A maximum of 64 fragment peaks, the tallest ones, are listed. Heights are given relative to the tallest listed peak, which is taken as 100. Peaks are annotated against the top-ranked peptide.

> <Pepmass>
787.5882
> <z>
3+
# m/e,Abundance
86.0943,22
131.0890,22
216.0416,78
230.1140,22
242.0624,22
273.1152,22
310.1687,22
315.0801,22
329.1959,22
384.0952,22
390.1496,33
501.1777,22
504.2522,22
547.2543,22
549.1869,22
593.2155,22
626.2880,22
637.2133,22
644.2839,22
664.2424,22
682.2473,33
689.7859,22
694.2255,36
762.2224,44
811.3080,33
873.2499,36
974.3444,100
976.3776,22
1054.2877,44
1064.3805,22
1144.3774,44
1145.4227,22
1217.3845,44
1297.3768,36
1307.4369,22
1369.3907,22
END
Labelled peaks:
ion	m/z
y2 +Y(ph)K	390.1496
y4 +YE	682.2473
y6 +YE	974.3444
y7 +Y(ph)	1217.3845
b3 +ASN	273.1152
b9	1144.3774
y3-18	501.1777
y4-18	664.2424
b10-18	1369.3907
imm(Y(ph))	216.0416
Suggested sequence: ASNKY(ph)GEY(ph)AY(ph)YEYEY(ph)K
Estimated confidence: very low, 30%
Alternative assignments: ASNKY(ph)GEY(ph)AYY(ph)EYEY(ph)K - very low, 20%; ASNKY(ph)GEY(ph)AYYEY(ph)EY(ph)K - very low, 10%; AS(ph)NKY(ph)GEYAY(ph)YEYEY(ph)K - very low, 5%
Too few site-determining ions to place the modification firmly.
Observed mass: 2359.743 Da

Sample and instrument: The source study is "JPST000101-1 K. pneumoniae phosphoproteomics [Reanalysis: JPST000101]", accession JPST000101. The sample derives from Klebsiella pneumoniae. Sample conditions: extract: phosphopeptide enrichment. The proteins had been digested by trypsin. The peptides were measured on TripleTOF 5600.